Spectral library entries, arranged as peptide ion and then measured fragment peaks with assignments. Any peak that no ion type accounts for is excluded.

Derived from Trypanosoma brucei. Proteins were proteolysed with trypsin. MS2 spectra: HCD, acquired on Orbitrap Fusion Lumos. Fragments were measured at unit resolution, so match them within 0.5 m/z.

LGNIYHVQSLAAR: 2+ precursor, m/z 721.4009
```text
1. 136.16: 25 Y immonium
2. 158.16: 22 y1-NH3
3. 171.15: 16 b2
4. 175.19: 33 y1
5. 246.25: 14 y2
6. 257.18: 12 a3
7. 285.21: 92 b3
8. 370.31: 30 a4
9. 398.28: 12 b4
10. 441.48: 44 y8²⁺
11. 517.36: 26 y5
12. 523.05: 25 y9²⁺
13. 561.35: 15 b5
14. 628.36: 11 y6-NH3
15. 645.41: 60 y6
16. 646.38: 23 y6 M+1
17. 665.04: 20 y12²⁺
18. 698.43: 18 b6
19. 744.53: 76 y7
20. 745.53: 32 y7 M+1
21. 881.59: 100 y8
22. 882.56: 47 y8 M+1
23. 1044.64: 79 y9
24. 1045.61: 53 y9 M+1
```
How sure: firm, 99%

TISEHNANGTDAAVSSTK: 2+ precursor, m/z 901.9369
```text
1. 147.08: 40 y1
2. 187.13: 82 a2
3. 248.19: 45 y2
4. 335.20: 33 y3
5. 422.20: 100 y4
6. 521.30: 55 y5
7. 540.39: 34 a5
8. 568.28: 32 b5
9. 592.34: 47 y6
10. 663.48: 47 y7
11. 682.37: 34 b6
12. 753.40: 36 b7
13. 778.42: 36 y8
14. 794.90: 59 y16²⁺
15. 892.77: 54 precursor-H2O²⁺
16. 1050.58: 39 y11
17. 1121.56: 51 y12
18. 1211.61: 45 b12
19. 1235.70: 62 y13
20. 1236.70: 31 y13 M+1
21. 1282.71: 53 b13
22. 1372.75: 33 y14
```
How sure: firm, 99%